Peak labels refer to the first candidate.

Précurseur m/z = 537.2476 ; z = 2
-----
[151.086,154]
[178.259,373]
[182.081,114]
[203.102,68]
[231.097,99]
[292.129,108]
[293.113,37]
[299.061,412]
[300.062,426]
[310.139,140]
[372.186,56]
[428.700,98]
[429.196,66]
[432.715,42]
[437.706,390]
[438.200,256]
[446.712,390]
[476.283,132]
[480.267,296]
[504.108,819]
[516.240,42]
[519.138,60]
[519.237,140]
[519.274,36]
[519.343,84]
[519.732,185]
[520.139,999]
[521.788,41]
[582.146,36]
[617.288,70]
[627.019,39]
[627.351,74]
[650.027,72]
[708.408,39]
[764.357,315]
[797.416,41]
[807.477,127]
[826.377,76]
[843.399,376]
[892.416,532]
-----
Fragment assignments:
mz,ion
892.416,b7
446.712,b7(2+)
437.706,b7-H2O(2+)
843.399,y6
764.357,b6
438.200,b7-NH3(2+)
310.139,y2
182.081,y1
292.129,y2-H2O
231.097,b2
826.377,y6-NH3
617.288,b5
203.102,a2
516.240,b4
293.113,y2-NH3
Proposed sequence: TEERTFQY, probability 99%
Modified residues: none | Theoretical neutral mass: 1072.4825 Da | Explained intensity: 38% | Bonds covered: 5 of 7 | Protein match: Peroxisomal carnitine O-octanoyltransferase (CROT, Q9UKG9) | Protein positions: 9-16 | Observed mass: 1072.481 Da

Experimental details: Organism(s): Homo sapiens. Sample details: material: brain tumor tissue; clinical group: medulloblastoma; extract: HLA class I immunoprecipitation (W6/32). Take into account that no protease digestion was applied to these peptides. MS instrument: Orbitrap Fusion Lumos | fragmentation: CID.